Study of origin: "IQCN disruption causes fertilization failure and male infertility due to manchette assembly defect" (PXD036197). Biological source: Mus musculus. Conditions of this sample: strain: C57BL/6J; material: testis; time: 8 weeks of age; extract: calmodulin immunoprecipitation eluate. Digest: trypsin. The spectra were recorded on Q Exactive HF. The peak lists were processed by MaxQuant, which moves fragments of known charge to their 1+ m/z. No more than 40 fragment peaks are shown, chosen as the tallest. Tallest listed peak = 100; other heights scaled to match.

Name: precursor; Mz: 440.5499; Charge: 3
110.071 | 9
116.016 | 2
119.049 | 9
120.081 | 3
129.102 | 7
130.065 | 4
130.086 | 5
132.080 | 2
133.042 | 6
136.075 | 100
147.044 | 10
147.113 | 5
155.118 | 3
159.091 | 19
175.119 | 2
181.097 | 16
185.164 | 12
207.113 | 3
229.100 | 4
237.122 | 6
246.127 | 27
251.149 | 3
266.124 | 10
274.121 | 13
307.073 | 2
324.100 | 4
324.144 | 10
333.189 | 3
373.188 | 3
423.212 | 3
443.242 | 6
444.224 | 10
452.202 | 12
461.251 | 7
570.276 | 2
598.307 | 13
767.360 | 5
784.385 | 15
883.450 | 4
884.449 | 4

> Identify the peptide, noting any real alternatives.
YC(cam)LVWHQWK
Est. probability: 0.99

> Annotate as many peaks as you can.
110.071 imm(H); 129.102 y1-H2O; 130.086 y1-NH3; 133.042 imm(C(cam)); 136.075 imm(Y); 147.113 y1; 159.091 imm(W); 246.127 internal C(cam)L-CO; 266.124 internal HQ; 274.121 internal C(cam)L; 324.100 b2; 324.144 internal WH; 333.189 y2; 373.188 internal C(cam)LV; 423.212 internal VWH; 444.224 y3-NH3; 452.202 internal WHQ; 461.251 y3; 570.276 y8-NH3++; 598.307 y4; 767.360 y5-NH3; 784.385 y5; 883.450 y6; 884.449 y6 isotope

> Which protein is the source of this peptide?
Immunoglobulin kappa variable 8-16 (Igkv8-16, A0A0G2JDG9), residues 57 to 65 (shared; other genes: 1).

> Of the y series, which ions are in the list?
y1, y2, y3, y4, y5 and y6.